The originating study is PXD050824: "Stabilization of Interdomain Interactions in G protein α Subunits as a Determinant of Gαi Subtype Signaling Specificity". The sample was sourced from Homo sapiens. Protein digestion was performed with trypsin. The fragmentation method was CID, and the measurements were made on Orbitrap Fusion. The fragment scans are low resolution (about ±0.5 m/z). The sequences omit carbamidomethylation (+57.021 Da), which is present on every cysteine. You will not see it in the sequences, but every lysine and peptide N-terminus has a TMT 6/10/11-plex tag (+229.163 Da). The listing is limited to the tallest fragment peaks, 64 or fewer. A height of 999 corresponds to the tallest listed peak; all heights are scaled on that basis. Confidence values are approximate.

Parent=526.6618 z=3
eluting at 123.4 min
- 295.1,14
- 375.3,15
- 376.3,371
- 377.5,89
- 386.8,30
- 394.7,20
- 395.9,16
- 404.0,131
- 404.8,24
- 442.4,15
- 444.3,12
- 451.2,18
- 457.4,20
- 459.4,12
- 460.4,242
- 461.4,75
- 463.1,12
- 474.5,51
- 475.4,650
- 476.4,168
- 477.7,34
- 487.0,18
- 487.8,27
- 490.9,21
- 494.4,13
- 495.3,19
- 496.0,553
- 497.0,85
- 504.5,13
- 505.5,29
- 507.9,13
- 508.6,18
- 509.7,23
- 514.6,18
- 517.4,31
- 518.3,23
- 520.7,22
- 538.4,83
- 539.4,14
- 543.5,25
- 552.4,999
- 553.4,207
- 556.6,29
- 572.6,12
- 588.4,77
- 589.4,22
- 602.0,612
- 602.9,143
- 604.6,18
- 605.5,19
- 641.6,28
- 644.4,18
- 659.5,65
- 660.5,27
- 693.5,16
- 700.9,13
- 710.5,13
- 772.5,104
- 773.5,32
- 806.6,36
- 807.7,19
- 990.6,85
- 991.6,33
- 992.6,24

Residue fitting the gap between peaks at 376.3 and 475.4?
The gap equals 99.1 and corresponds to valine (V), which has a residue mass of 99.1.

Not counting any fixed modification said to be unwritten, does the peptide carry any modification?
Modified: yes (oxidation on M6).

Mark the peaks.
y1+ 376.3, y1+ M+1 377.5, b5++ 386.8, y5++ 404.0, y6++ or b6++ 460.4, y2+ 475.4, y2+ M+1 476.4, b7++ 496.0, b8-H2O++ 543.5, b8++ 552.4, y3+ 588.4, y3+ M+1 589.4, b9++ 602.0, b5+ 772.5, b5+ M+1 773.5, y5+ 806.6, y5+ M+1 807.7, b7+ 990.6, b7+ M+1 991.6

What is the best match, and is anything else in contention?
* TIQSIM[Oxidation]AIVK (prob. 0.99)